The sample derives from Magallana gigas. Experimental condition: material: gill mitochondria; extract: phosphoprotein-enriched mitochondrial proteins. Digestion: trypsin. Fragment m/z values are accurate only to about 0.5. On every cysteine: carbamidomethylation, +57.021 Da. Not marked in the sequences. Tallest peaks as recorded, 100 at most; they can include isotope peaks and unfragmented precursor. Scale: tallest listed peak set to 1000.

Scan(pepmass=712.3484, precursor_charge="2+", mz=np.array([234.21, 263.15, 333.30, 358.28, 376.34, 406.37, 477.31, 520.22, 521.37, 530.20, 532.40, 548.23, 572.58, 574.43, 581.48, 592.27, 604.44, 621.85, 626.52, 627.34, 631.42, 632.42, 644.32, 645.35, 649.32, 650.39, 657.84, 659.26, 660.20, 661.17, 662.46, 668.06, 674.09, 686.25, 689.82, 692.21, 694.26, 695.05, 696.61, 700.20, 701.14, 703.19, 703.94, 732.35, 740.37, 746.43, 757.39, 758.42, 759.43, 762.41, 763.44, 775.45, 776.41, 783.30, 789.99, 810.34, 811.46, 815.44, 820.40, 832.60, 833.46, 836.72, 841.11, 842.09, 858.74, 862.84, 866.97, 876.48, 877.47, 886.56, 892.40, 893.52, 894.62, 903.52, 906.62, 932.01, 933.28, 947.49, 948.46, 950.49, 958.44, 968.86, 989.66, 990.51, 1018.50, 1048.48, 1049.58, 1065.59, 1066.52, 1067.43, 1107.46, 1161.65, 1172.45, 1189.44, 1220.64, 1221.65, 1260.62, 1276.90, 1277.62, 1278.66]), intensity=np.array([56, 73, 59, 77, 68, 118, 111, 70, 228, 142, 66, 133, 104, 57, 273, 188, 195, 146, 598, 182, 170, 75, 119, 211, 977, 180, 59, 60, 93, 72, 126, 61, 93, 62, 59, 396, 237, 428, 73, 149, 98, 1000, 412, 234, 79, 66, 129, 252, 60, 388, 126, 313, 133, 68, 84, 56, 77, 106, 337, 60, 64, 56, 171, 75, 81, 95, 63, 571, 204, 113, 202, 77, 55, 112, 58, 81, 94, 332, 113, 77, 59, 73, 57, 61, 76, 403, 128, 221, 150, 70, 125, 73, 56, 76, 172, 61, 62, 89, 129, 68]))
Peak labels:
406.37  y3
521.37  y4
592.27  y5
649.32  y6
762.41  y7
876.48  y8
947.49  y9
1048.48  y10
1161.65  y11
581.48  y11^2
263.15  b2
376.34  b3
477.31  b4
548.23  b5
662.46  b6
775.45  b7
903.52  b9
1018.50  b10
1277.62  b12
358.28  b3-18
530.20  b5-18
644.32  b6-18
645.35  b6-17
757.39  b7-18
758.42  b7-17
815.44  b8-17
1260.62  b12-17
520.22  a5
990.51  a10
703.19  prec-18^2
650.39  y6+i
759.43  b7-17+i
763.44  y7+i
776.41  b7+i
877.47  y8+i
948.46  y9+i
1049.58  y10+i
1278.66  b12+i
Possible sequences: {"FDLTANLGADCVK": "secure, 99%"}
Mods: only the fixed ones
Monoisotopic mass: 1422.6813 Da
Precursor error: +0.7 ppm
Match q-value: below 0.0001
Observed mass: 1422.682 Da
Order not fixed by the main ion series: F1-D2, C11-V12